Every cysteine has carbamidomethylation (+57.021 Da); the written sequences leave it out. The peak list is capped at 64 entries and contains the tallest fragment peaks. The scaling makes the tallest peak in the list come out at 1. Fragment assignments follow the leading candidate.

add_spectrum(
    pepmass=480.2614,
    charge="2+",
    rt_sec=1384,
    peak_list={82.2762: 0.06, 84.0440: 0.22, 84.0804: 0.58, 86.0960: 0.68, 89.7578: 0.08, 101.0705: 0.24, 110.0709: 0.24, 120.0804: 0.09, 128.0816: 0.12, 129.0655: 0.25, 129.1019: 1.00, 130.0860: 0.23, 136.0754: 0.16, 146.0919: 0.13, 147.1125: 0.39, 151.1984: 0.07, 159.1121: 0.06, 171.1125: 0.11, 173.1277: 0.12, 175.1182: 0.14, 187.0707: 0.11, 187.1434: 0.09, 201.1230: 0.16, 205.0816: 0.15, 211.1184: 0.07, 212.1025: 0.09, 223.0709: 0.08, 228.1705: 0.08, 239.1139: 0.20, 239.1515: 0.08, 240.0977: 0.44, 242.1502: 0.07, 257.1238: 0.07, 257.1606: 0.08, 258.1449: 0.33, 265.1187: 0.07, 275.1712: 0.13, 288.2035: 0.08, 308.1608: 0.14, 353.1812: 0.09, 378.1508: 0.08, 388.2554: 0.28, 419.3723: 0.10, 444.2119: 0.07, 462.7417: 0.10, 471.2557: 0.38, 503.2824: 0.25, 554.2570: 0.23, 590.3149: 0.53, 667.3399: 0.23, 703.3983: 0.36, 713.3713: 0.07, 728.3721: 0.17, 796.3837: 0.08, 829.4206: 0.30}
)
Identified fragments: 84.0440 -> immonium Q-17; 84.0804 -> immonium K-17; 86.0960 -> immonium L/I; 101.0705 -> a1; 129.1019 -> y1-18; 130.0860 -> y1-17; 147.1125 -> y1; 173.1277 -> int LS-28; 201.1230 -> int LS; 239.1139 -> b2-18; 240.0977 -> b2-17; 242.1502 -> int QL; 257.1238 -> b2; 257.1606 -> y2-18; 258.1449 -> y2-17; 275.1712 -> y2; 353.1812 -> b3-17; 388.2554 -> y3; 444.2119 -> int QLSD; 471.2557 -> prec-18(2+); 503.2824 -> y4; 554.2570 -> b5-18; 590.3149 -> y5; 667.3399 -> b6-18; 703.3983 -> y6; 796.3837 -> b7-17
What it could be:
1. QQLSDLQK	confident
Modified residues: none
Molecular formula: C40H70N12O15
Error: -0.1 ppm
Intensity explained: 69%
Cleavages seen: 6 of 7
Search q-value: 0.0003
Precursor neutral mass: 958.508 Da

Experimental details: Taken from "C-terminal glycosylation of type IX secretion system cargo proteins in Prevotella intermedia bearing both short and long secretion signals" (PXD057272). organism=Prevotella intermedia ATCC 25611 = DSM 20706. Experimental condition: strain: ATCC 25611; medium: brain-heart infusion and tryptic soy broth with hemin, vitamin K and cysteine; time: 24 h growth. Proteins were digested with trypsin. Instrument used: Orbitrap Fusion Lumos.